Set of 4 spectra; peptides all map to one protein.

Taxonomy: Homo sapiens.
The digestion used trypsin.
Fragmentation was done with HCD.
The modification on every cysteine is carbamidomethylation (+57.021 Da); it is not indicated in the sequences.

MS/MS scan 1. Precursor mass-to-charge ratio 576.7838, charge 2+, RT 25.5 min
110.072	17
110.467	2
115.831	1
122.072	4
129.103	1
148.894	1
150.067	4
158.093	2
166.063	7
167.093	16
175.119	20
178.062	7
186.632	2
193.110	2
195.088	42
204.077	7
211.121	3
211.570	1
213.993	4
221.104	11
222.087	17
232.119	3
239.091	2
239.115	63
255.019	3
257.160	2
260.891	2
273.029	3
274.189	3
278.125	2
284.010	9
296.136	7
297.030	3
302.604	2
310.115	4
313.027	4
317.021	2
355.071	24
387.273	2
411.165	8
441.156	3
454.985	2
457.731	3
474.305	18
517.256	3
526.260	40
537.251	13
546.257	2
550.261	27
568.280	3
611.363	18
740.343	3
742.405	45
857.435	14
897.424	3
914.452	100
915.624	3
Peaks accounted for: imm. H at 110.072, y1-NH3 at 158.093, int HG-CO at 167.093, y1 at 175.119, int HG at 195.088, a2 at 211.121, b2-H2O at 221.104, b2 at 239.115, y2-NH3 at 257.160, y2 at 274.189, b3-H2O at 278.125, b3 at 296.136, int HGD at 310.115, y3 at 387.273, b4 at 411.165, int HGDM at 441.156, y8²⁺ at 457.731, y4 at 474.305, y9-H2O²⁺ at 517.256, y9²⁺ at 526.260, y5 at 611.363, y6 at 742.405, y7 at 857.435, y8-NH3 at 897.424, y8 at 914.452
Candidate: THGDMHSLVR
Confidence: confident

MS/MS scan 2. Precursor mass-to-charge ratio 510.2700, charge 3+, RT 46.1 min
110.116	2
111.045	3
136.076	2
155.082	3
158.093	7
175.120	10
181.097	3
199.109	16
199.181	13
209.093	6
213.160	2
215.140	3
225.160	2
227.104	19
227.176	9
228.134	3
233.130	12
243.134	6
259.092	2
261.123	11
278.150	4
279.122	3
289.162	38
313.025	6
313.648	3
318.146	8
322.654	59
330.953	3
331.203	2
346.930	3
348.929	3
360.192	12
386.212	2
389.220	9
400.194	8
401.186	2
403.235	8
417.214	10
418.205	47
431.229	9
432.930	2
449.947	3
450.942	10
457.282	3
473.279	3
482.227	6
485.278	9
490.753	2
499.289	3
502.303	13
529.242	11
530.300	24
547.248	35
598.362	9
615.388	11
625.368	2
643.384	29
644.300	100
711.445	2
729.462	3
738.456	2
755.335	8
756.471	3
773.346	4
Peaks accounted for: imm. Y at 136.076, int GP at 155.082, y1-NH3 at 158.093, y1 at 175.120, int EP-CO at 199.109, int LL-CO at 199.181, int EP-H2O at 209.093, int VL at 213.160, int LE-CO at 215.140, int EP at 227.104, int LL at 227.176, int PY-CO at 233.130, int LE at 243.134, int EE at 259.092, int PY at 261.123, y3 at 289.162, y6-H2O²⁺ at 313.648, int GPY at 318.146, y6²⁺ at 322.654, int PYV at 360.192, y4-H2O at 400.194, a4 at 403.235, int GPYV at 417.214, y4 at 418.205, b4 at 431.229, int PYVL at 473.279, a5 at 502.303, y5-H2O at 529.242, b5 at 530.300, y5 at 547.248, a6 at 615.388, b6-H2O at 625.368, b6 at 643.384, y6 at 644.300, b7-H2O at 738.456, y7-H2O at 755.335, b7 at 756.471, y7 at 773.346
Candidate: LGPYVLLEPEEGGR
Confidence: probable

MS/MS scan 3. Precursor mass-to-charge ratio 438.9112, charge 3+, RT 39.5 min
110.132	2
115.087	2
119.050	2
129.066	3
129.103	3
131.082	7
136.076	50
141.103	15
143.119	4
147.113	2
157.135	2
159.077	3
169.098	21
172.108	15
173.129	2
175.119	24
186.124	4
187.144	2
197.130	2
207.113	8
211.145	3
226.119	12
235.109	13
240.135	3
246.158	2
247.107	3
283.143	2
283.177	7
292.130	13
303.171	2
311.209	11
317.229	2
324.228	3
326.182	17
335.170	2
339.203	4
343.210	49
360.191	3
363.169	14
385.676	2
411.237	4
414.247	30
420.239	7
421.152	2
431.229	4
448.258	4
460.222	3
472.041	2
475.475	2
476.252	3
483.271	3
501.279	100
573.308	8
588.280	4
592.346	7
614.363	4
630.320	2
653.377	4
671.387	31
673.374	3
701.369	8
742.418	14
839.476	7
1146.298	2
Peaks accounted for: b2 at 129.066, int SA-CO at 131.082, imm. Y at 136.076, int PA-CO at 141.103, int SA at 159.077, int PA at 169.098, y3²⁺ at 172.108, y1 at 175.119, int AY-CO at 207.113, int LP at 211.145, int PAG at 226.119, int AY at 235.109, int APA at 240.135, y2 at 246.158, b3 at 292.130, y3-NH3 at 326.182, a4 at 335.170, int LPAG at 339.203, y3 at 343.210, b4 at 363.169, y9-H2O²⁺ at 411.237, y4 at 414.247, y9²⁺ at 420.239, a5 at 448.258, b5 at 476.252, y5-H2O at 483.271, y5 at 501.279, b6 at 573.308, y6 at 614.363, y7-H2O at 653.377, y7 at 671.387, b8 at 701.369, y8 at 742.418, y9 at 839.476
Candidate: GAYALPAGLSAPAR
Confidence: confident

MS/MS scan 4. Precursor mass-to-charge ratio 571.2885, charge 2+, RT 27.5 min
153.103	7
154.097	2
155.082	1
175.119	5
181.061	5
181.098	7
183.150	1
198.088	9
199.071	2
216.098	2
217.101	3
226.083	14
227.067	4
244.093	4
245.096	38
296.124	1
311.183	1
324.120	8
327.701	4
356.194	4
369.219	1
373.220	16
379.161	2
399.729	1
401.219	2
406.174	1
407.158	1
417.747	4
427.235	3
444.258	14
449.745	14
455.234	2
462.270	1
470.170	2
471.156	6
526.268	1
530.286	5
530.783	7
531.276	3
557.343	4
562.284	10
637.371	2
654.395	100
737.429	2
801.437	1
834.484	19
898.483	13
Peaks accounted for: y1 at 175.119, a2 at 216.098, int PM(+15.99)-CO at 217.101, b2-H2O at 226.083, b2-NH3 at 227.067, b2 at 244.093, int PM(+15.99) at 245.096, b3-NH3 at 324.120, y6²⁺ at 327.701, y3-NH3 at 356.194, y7-CH4SO²⁺ at 369.219, y3 at 373.220, y7²⁺ at 401.219, y8-CH4SO²⁺ at 417.747, y4-NH3 at 427.235, y4 at 444.258, y8²⁺ at 449.745, int PM(+15.99)PL at 455.234, b4-H2O at 470.170, b4-NH3 at 471.156, int PM(+15.99)PLA at 526.268, y5 at 557.343, parent-H2O²⁺ at 562.284, y6-NH3 at 637.371, y6 at 654.395, y7-CH4SO at 737.429, y7 at 801.437, y8-CH4SO at 834.484, y8 at 898.483
Candidate: QDPM(+15.99)PLAPTR
Confidence: confident

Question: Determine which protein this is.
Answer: Tribbles homolog 3 (TRIB3, Q96RU7).

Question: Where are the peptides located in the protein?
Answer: LGPYVLLEPEEGGR (68-81), THGDMHSLVR (140-149), GAYALPAGLSAPAR (276-289), QDPMPLAPTR (317-326).

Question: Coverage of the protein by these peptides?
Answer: Coverage: 48 of 358 residues, 13%.